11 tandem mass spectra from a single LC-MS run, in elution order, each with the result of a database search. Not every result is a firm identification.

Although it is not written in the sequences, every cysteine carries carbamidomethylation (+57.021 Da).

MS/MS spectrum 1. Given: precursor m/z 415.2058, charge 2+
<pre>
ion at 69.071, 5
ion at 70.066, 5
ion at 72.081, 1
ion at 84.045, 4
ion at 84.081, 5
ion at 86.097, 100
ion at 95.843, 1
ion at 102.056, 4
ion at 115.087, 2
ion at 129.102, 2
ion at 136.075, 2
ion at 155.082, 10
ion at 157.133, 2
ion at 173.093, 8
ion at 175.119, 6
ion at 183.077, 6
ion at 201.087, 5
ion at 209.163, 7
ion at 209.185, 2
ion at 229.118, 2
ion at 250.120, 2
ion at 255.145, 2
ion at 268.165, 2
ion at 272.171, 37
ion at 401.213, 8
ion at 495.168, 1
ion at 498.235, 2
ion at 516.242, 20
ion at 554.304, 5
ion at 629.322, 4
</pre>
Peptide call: EAIDEPR [99%]
Mods: none | Theoretical neutral mass: 828.3977 Da | Precursor mass error: -0.8 ppm | Explained intensity: 82%
Peak assignments:
ion	m/z
y1	175.119
y2	272.171
y3	401.213
y4	516.242
y5	629.322
b2	201.087
y2-NH3	255.145
y4-H2O	498.235
b2-H2O	183.077
a1	102.056
a2	173.093
internal ID	229.118
immonium P	70.066
immonium E-H2O	84.045
immonium L/I	86.097

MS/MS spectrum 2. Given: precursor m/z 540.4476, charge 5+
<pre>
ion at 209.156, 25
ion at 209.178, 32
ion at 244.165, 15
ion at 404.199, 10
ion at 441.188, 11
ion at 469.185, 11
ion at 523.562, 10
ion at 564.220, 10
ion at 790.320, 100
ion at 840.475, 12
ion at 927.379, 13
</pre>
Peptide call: QNCKHLENNRCNQVLPECCPK [90%]
Mods: only the fixed ones | Theoretical neutral mass: 2697.1992 Da | Precursor mass error: +0.9 ppm | Explained intensity: 58%
Peak assignments:
ion	m/z
y2	244.165
y3	404.199
y4	564.220
y6	790.320
b12+++	523.562

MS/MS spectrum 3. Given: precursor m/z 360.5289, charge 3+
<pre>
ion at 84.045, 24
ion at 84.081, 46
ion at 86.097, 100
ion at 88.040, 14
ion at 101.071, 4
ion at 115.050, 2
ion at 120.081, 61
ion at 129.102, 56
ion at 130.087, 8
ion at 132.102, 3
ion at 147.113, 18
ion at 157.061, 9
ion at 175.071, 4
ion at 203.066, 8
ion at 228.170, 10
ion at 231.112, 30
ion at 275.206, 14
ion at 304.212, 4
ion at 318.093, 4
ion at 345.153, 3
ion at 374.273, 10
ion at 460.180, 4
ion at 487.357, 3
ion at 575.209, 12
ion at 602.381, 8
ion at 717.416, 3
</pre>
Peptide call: QFSDDIVKK [99%]
Mods: none | Theoretical neutral mass: 1078.5659 Da | Precursor mass error: -0.9 ppm | Explained intensity: 90%
Peak assignments:
ion	m/z
y1	147.113
y2	275.206
y3	374.273
y4	487.357
y5	602.381
y6	717.416
y1-H2O	129.102
y1-NH3	130.087
b3-H2O	345.153
b4-H2O	460.180
b5-H2O	575.209
a1	101.071
internal SD-CO	175.071
internal SD	203.066
internal VK	228.170
internal SDD	318.093
immonium Q-NH3	84.045
immonium K-NH3	84.081
immonium L/I	86.097
immonium D	88.040
immonium F	120.081

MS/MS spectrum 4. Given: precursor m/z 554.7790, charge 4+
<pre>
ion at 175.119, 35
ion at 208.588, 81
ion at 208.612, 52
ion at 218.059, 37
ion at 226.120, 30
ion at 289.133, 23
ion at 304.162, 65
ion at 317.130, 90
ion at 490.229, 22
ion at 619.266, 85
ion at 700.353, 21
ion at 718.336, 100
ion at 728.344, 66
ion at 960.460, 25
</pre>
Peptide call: ICRPNSVCGVLNKVEGEER [90%]
Mods: only the fixed ones | Theoretical neutral mass: 2215.0838 Da | Precursor mass error: +1.4 ppm | Explained intensity: 75%
Peak assignments:
ion	m/z
y1	175.119
y2	304.162
y4	490.229
y5	619.266
y6	718.336
y8	960.460
b6	728.344
a6	700.353
internal CG	218.059
internal VCG	317.130

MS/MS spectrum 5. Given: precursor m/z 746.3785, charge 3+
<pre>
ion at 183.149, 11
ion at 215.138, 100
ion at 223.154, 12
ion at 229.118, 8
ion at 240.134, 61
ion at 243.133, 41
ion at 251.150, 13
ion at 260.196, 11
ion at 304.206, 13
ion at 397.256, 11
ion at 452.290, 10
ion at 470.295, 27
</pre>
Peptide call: IEKVEILRDFYCNCHIK [90%]
Mods: only the fixed ones | Theoretical neutral mass: 2236.1133 Da | Precursor mass error: +0.2 ppm | Explained intensity: 73%
Peak assignments:
ion	m/z
y2	260.196
y3	397.256
b2	243.133
b4	470.295
b4-H2O	452.290
a2	215.138
internal HI-CO	223.154
internal VE	229.118
internal HI	251.150

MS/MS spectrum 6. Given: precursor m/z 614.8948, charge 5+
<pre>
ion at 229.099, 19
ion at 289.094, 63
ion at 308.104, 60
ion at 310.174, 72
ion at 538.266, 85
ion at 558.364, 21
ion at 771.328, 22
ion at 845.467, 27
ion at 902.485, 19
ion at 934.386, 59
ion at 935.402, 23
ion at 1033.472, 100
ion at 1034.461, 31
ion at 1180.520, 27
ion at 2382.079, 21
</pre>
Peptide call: NADDRQAYVFCQYGPGGNILRHPMYK [60%]
Peak assignments:
ion	m/z
y2	310.174
y4	538.266
b7	771.328
b8	934.386
b9	1033.472
b10	1180.520
internal PM	229.099
internal CQ	289.094
internal FC	308.104

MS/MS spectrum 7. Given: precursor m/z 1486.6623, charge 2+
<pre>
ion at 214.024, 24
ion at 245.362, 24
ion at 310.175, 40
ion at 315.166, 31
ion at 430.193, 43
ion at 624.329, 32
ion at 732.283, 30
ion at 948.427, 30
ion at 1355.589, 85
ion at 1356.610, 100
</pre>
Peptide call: KADDGQAYVFCQYAPGGNYQDQSVYK [60%]
Peak assignments:
ion	m/z
y2	310.175
y5	624.329
b3	315.166
b4	430.193
b9	948.427

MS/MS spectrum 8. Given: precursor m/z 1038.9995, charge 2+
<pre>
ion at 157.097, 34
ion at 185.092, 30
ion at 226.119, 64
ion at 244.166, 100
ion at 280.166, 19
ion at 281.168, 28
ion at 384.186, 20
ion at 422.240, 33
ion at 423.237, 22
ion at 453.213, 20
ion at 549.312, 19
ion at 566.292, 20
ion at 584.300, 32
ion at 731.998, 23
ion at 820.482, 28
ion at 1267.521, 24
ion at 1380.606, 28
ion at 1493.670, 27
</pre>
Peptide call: SPQTGIILNNEMDDFSAPK [90%]
Mods: none | Theoretical neutral mass: 2075.9834 Da | Precursor mass error: +0.5 ppm | Explained intensity: 73%
Peak assignments:
ion	m/z
y2	244.166
y5	549.312
y11	1267.521
y12	1380.606
y13	1493.670
b2	185.092
b6	584.300
b5-H2O	453.213
b6-H2O	566.292
a2	157.097
internal PQ	226.119
internal PQTG	384.186

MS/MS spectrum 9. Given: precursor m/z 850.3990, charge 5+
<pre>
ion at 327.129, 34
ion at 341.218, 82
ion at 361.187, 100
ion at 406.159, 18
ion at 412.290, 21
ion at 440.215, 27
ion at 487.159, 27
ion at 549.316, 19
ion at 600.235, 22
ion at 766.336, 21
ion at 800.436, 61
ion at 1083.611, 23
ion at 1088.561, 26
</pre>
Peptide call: NFVFEELCVCPDNLICPSNPDVARPTDHEGGRIEYK [60%]
Peak assignments:
ion	m/z
y9	1088.561
b3	361.187
b6	766.336
internal PDN	327.129
internal NLI	341.218
internal FEE	406.159
internal PDNL	440.215
internal CPDN	487.159

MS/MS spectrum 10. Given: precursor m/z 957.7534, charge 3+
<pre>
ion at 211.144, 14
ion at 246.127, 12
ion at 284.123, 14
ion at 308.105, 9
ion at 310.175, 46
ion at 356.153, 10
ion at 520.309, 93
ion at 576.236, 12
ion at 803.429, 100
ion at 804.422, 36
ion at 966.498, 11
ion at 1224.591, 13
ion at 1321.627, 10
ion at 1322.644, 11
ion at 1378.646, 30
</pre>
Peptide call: SADDGDSYVFCLYGPSGNYPGEPIYK [90%]
Mods: only the fixed ones | Theoretical neutral mass: 2870.2381 Da | Precursor mass error: +0.1 ppm | Explained intensity: 83%
Peak assignments:
ion	m/z
y2	310.175
y4	520.309
y7	803.429
y8	966.498
y11	1224.591
y12	1321.627
y13	1378.646
internal PI	211.144
internal PGE	284.123
internal FC	308.105
internal PSGN	356.153

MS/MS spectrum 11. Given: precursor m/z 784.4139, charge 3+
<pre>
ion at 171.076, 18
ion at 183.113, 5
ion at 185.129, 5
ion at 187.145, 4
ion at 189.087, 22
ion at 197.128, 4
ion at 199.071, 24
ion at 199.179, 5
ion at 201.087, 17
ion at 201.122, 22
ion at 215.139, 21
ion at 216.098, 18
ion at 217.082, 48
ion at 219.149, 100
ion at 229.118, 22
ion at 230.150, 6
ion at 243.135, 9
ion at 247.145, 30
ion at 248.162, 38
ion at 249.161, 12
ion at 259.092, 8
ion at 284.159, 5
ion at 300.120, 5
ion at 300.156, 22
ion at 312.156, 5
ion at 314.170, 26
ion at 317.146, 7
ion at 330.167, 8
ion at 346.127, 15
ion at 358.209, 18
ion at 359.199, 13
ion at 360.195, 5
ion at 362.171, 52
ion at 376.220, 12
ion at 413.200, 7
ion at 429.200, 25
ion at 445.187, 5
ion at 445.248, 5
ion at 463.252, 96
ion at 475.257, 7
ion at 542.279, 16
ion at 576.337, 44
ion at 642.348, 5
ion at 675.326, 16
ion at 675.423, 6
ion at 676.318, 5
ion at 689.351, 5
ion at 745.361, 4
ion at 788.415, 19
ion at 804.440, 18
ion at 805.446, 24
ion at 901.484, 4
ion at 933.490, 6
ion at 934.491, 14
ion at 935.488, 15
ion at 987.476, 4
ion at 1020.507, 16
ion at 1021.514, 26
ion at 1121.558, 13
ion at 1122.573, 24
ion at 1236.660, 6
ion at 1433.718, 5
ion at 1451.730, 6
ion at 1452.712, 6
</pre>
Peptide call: FVDLAEIISELTSEEVISQTK [99%]
Mods: none | Theoretical neutral mass: 2350.2155 Da | Precursor mass error: +1.8 ppm | Explained intensity: 80%
Peak assignments:
ion	m/z
y2	248.162
y3	376.220
y4	463.252
y5	576.337
y7	804.440
y8	933.490
y9	1020.507
y10	1121.558
b2	247.145
b3	362.171
b4	475.257
b6	675.326
b7	788.415
y2-H2O	230.150
y3-H2O	358.209
y3-NH3	359.199
y4-H2O	445.248
y13-NH3	1433.718
a2	219.149
internal TS-H2O	171.076
internal IS-H2O	183.113
internal LA	185.129
internal LT-CO	187.145
internal TS	189.087
internal LT-H2O	197.128
internal SE-H2O	199.071
internal AE	201.087
internal IS	201.122
internal LT	215.139
internal SQ	216.098
internal SE	217.082
internal DL	229.118
internal EI	243.135
internal EE	259.092
internal DLA	300.156
internal ISE-H2O	312.156
internal LAE	314.170
internal SQT	317.146
internal ISE	330.167
internal SEE	346.127
internal DLAE	429.200

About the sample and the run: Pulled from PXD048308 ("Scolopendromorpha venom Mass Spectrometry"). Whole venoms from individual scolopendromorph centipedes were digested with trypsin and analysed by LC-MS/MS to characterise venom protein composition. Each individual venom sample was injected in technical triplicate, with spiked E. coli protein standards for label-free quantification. Recorded for this sample: organism: Hemiscolopendra marginata; material: whole venom; extract: tryptic digest with spiked E. coli protein standards. Digestion was done with trypsin. The instrument was Q Exactive HF.